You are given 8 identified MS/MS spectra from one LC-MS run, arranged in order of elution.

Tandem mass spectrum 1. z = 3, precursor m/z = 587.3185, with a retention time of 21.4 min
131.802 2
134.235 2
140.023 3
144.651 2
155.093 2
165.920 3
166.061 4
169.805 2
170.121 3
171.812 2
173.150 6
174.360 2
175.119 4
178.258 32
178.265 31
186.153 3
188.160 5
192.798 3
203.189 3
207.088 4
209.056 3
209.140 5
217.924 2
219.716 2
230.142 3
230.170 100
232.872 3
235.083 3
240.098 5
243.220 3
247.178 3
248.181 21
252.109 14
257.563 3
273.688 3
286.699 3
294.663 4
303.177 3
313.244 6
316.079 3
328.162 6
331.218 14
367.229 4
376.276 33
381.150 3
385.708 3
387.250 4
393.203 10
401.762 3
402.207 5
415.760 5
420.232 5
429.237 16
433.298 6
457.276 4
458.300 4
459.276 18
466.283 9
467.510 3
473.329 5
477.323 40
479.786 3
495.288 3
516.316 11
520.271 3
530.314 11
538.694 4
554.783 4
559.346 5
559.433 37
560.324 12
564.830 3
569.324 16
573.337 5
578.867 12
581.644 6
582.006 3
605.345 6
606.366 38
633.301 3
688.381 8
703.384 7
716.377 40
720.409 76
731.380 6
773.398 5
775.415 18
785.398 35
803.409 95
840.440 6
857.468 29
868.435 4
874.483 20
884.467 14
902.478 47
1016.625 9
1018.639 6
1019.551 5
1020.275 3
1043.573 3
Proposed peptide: [TMT6plex]-TQEQSVHNETK[TMT6plex] at M+1
How sure: 99%
Identified fragments:
mz,ion
376.28,y1
477.32,y2
606.37,y3
720.41,y4
857.47,y5
429.24,y5++
1043.57,y7
331.22,b1
459.28,b2
716.38,b4
803.41,b5
902.48,b6
520.27,b7++
703.38,y4-NH3
840.44,y5-NH3
420.23,y5-H2O++
785.40,b5-H2O
884.47,b6-H2O
633.30,b9-NH3++
560.32,a3
688.38,a4
775.42,a5
874.48,a6
252.11,int. HN
381.15,int. HNE
230.17,cleaved tag

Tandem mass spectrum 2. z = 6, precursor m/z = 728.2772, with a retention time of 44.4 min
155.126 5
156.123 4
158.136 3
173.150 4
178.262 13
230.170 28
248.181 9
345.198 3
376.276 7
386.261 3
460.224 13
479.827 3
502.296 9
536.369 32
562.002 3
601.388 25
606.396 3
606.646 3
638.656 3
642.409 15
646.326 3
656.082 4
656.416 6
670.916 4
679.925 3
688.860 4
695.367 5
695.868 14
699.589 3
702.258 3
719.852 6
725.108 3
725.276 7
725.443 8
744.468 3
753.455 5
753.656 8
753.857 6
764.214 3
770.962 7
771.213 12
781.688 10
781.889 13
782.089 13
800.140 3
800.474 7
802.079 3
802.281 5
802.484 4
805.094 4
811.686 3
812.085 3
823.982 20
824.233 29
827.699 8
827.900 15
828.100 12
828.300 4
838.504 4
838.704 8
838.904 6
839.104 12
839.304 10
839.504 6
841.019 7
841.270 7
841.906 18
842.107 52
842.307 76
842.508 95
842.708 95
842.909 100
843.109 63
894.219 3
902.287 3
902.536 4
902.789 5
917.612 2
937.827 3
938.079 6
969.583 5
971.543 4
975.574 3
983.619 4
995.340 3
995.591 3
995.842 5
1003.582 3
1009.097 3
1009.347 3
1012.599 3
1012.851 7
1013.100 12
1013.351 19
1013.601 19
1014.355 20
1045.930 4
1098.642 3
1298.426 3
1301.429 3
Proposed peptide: [TMT6plex]-DDSVK[TMT6plex]PK[TMT6plex]PEEEVK[TMT6plex]PVK[TMT6plex]EPDIK[TMT6plex]PQK[TMT6plex] at M+1
How sure: 98%
Identified fragments:
mz,ion
376.28,y1
601.39,y3
479.83,y4++
536.37,y5++
642.41,y7++
983.62,y11++
656.08,y11+++
894.22,y15+++
969.58,y17+++
345.20,b1
460.22,b2
646.33,b4
1003.58,b5
502.30,b5++
562.00,b9+++
971.54,b11++
800.14,b13+++
725.11,precursor-H2O^6
725.28,precursor-NH3^6
230.17,cleaved tag
656.42,y11+++ isotope
725.44,precursor-NH3^6 isotope
800.47,b13+++ isotope

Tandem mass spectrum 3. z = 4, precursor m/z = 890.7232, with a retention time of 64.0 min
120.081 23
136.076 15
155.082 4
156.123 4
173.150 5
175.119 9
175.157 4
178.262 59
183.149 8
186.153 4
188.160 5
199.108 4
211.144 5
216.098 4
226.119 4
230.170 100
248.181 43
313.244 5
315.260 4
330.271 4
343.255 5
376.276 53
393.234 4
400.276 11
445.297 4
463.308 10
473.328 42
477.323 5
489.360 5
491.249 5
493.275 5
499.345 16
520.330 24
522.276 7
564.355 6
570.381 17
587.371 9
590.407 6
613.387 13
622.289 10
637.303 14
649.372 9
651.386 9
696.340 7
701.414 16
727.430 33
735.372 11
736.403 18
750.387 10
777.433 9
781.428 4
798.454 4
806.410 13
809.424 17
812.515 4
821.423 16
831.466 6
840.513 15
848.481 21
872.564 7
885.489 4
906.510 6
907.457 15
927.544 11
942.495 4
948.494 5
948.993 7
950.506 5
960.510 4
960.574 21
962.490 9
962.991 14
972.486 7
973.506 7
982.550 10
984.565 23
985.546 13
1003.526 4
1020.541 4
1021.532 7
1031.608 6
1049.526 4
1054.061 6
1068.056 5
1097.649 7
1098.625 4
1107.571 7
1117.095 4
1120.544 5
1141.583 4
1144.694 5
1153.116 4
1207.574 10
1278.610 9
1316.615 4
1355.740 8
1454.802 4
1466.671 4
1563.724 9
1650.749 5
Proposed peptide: [TMT6plex]-YESSLYSQEYSK[TMT6plex]PIVASFNGLSEGSK[TMT6plex] at M+2
How sure: 95%
Identified fragments:
mz,ion
376.28,y1
463.31,y2
520.33,y3
649.37,y4
736.40,y5
906.51,y7
393.23,b1
522.28,b2
696.34,b4
809.42,b5
972.49,b6
1316.62,b9
962.49,b12++
1117.10,b15++
445.30,y2-H2O
1003.53,y8-NH3
781.43,a5
120.08,imm. F
136.08,imm. Y
230.17,cleaved tag
962.99,b12++ isotope

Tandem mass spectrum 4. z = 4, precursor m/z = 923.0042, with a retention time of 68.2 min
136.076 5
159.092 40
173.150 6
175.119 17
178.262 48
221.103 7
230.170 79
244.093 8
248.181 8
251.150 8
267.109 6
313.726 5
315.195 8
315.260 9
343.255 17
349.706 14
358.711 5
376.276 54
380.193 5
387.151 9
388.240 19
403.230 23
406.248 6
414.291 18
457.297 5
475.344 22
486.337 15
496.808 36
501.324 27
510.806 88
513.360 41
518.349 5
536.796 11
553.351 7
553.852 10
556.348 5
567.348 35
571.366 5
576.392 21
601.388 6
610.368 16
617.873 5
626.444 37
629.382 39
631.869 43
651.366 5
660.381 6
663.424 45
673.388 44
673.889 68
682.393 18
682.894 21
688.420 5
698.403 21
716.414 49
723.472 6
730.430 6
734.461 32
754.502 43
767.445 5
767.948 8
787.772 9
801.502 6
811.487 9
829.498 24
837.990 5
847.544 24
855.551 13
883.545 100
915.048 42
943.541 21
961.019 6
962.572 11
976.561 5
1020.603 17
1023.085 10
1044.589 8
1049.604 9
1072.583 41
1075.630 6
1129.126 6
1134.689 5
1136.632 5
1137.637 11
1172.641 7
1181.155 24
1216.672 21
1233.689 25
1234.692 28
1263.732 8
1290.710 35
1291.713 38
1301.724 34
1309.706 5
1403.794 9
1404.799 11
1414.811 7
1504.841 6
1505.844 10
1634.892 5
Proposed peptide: [TMT6plex]-SQEYEQRLAVLQEHLETLGPSSDLASTVK[TMT6plex] at M+2
How sure: 85%
Identified fragments:
mz,ion
376.28,y1
475.34,y2
576.39,y3
663.42,y4
734.46,y5
847.54,y6
962.57,y7
1049.60,y8
1136.63,y9
1233.69,y10
1290.71,y11
1403.79,y12
1504.84,y13
1216.67,y10-NH3
136.08,imm. Y
230.17,cleaved tag
1137.64,y9 isotope
1234.69,y10 isotope
1291.71,y11 isotope
1404.80,y12 isotope
1505.84,y13 isotope

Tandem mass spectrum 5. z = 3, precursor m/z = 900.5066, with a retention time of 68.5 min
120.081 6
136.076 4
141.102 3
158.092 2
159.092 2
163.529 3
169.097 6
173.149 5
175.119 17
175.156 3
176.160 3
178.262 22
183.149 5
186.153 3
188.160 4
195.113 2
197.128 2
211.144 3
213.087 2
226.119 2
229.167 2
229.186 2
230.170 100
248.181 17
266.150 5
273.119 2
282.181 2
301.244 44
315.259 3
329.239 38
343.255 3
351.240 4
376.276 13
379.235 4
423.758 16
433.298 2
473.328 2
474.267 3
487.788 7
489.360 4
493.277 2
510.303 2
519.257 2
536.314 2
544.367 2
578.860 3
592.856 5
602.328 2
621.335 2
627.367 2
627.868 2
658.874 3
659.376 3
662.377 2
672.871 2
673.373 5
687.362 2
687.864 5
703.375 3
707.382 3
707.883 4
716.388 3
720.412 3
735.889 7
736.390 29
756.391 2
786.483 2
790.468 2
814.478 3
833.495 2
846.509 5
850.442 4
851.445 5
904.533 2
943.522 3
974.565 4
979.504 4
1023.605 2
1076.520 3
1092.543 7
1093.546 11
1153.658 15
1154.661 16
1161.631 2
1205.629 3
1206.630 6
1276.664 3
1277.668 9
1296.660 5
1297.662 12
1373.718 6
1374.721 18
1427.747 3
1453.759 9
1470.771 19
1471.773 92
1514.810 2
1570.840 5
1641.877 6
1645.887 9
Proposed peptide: [TMT6plex]-SK[TMT6plex]GDQPLC[Carbamidomethyl]SIPIENILAVER at M+2
How sure: 90%
Identified fragments:
mz,ion
175.12,y1
474.27,y4
814.48,y7
943.52,y8
1153.66,y10
846.51,b4
423.76,b4++
974.57,b5
487.79,b5++
536.31,b6++
592.86,b7++
672.87,b8++
716.39,b9++
158.09,y1-NH3
707.38,b9-H2O++
230.17,cleaved tag
673.37,b8++ isotope
707.88,b9-H2O++ isotope
1154.66,y10 isotope

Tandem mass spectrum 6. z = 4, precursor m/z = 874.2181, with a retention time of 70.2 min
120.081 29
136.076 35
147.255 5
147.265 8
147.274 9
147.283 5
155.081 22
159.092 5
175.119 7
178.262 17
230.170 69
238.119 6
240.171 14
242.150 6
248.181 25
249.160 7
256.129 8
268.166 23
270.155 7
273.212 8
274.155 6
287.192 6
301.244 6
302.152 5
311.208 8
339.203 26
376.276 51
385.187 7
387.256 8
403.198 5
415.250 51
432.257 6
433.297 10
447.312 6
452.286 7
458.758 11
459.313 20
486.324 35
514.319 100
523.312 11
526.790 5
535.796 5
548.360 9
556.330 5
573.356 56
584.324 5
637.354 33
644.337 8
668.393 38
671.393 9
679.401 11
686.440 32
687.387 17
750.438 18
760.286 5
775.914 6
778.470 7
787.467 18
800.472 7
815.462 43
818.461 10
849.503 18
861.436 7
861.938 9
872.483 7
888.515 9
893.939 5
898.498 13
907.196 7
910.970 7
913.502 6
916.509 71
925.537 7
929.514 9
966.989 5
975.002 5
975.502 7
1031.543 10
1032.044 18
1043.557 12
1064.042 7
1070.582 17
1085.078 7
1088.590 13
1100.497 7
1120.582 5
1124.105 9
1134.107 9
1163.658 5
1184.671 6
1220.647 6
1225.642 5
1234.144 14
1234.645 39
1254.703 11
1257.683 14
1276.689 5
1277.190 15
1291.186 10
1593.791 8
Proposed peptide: [TMT6plex]-GQVPGFTPGLAILQVGDRDDSN[Deamidated]LYINM[Oxidation]K[TMT6plex]
How sure: 85%
Identified fragments:
mz,ion
376.28,y1
523.31,y2
637.35,y3
750.44,y4
913.50,y5
1064.04,y16++
1120.58,y17++
287.19,b1
415.25,b2
514.32,b3
668.39,b5
815.46,b6
916.51,b7
1070.58,b9
1254.70,b11
1234.65,b22++
1291.19,b23++
459.31,y2-CH4SO
573.36,y3-CH4SO
686.44,y4-CH4SO
849.50,y5-CH4SO
898.50,b7-H2O
387.26,a2
486.32,a3
787.47,a6
888.52,a7
155.08,int. PG
238.12,int. TPG-H2O
242.15,int. LQ
256.13,int. TPG
268.17,int. PGL
302.15,int. PGF
339.20,int. PGLA
403.20,int. PGFT
452.29,int. PGLAI
120.08,imm. F
136.08,imm. Y
230.17,cleaved tag

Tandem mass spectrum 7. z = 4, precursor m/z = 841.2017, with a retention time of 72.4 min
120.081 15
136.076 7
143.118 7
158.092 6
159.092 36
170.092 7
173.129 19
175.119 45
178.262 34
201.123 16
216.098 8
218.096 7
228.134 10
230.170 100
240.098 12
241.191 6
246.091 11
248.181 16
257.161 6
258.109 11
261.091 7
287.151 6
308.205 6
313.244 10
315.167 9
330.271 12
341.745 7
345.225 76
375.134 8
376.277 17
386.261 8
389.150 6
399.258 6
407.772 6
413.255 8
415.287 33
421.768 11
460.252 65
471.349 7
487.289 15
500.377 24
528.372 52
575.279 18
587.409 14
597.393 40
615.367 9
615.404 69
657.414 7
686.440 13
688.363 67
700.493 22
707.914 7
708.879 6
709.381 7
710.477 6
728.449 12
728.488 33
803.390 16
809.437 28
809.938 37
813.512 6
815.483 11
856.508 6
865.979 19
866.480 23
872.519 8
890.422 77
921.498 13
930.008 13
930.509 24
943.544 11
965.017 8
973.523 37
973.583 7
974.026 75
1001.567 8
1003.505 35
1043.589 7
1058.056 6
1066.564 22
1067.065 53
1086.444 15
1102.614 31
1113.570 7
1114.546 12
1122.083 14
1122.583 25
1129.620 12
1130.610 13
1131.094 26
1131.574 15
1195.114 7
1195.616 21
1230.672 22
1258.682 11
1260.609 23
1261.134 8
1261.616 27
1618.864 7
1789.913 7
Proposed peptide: K[TMT6plex]GISLNMEQWSQLK[TMT6plex]EQISDIDDAVR
How sure: 98%
Identified fragments:
mz,ion
175.12,y1
345.23,y3
460.25,y4
575.28,y5
688.36,y6
803.39,y7
890.42,y8
1003.51,y9
1131.57,y10
1260.61,y11
809.44,y12++
865.98,y13++
930.01,y14++
973.52,y15++
1066.56,y16++
1195.11,y18++
415.29,b2
528.37,b3
615.40,b4
308.21,b4++
728.49,b5
421.77,b6++
487.29,b7++
1102.61,b8
1230.67,b9
708.88,b10++
158.09,y1-NH3
257.16,y2-NH3
1114.55,y10-NH3
921.50,y14-NH3++
965.02,y15-NH3++
1058.06,y16-NH3++
1122.08,y17-NH3++
597.39,b4-H2O
710.48,b5-H2O
413.26,b6-NH3++
330.27,a1
500.38,a3
587.41,a4
700.49,a5
173.13,int. IS-CO
201.12,int. IS
216.10,int. SQ
218.10,int. NM-CO
228.13,int. LN
240.10,int. EQ-H2O
246.09,int. NM
258.11,int. EQ
261.09,int. ME
315.17,int. SLN
375.13,int. NME
389.15,int. MEQ
471.35,int. LK[TMT6plex]
615.37,int. K[TMT6plex]EQ
686.44,int. SQLK[TMT6plex]
728.45,int. QLK[TMT6plex]E
159.09,imm. W
230.17,cleaved tag
709.38,b10++ isotope
809.94,y12++ isotope
866.48,y13++ isotope
930.51,y14++ isotope
974.03,y15++ isotope
1067.07,y16++ isotope
1122.58,y17-NH3++ isotope
1261.62,y11 isotope

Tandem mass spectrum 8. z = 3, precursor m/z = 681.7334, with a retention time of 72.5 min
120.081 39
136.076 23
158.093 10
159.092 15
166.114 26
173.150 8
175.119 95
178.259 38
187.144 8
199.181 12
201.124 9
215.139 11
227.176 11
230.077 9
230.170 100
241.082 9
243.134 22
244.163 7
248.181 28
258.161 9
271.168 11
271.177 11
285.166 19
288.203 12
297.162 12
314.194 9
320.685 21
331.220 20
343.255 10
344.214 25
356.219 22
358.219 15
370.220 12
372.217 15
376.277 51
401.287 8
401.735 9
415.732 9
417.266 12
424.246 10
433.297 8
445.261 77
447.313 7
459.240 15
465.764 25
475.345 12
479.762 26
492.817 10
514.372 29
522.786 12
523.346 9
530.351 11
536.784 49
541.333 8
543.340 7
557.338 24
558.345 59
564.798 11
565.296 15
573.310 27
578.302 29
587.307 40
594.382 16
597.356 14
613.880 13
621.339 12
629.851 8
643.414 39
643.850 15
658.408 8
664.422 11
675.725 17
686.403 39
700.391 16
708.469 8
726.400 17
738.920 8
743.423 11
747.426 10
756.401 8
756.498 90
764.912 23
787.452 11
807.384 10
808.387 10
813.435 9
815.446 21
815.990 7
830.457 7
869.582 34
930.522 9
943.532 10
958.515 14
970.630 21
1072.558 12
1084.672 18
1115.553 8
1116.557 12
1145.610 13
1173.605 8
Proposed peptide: [TMT6plex]-REVESQNTILELILR at M+1
How sure: 99%
Identified fragments:
mz,ion
175.12,y1
288.20,y2
401.29,y3
514.37,y4
643.41,y5
756.50,y6
869.58,y7
970.63,y8
1084.67,y9
258.16,b2++
743.42,b4
372.22,b4++
830.46,b5
415.73,b5++
958.52,b6
479.76,b6++
1072.56,b7
536.78,b7++
1173.61,b8
587.31,b8++
643.85,b9++
700.39,b10++
764.91,b11++
158.09,y1-NH3
271.18,y2-NH3
597.36,b3-NH3
726.40,b4-NH3
813.44,b5-NH3
578.30,b8-H2O++
756.40,b11-NH3++
930.52,a6
1145.61,a8
675.73,precursor-NH3+++
356.22,int. ILE
230.17,cleaved tag

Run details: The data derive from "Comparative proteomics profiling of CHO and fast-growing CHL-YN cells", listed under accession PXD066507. Species of origin: Cricetulus griseus. Conditions of this sample: tmt channels: CHO-K1-IgG cells, CHL-YN-IgG cells, lung tissue (triplicates); fraction: 12. Peptides were generated by digestion with trypsin. Data were collected with HCD fragmentation on Orbitrap Fusion Lumos.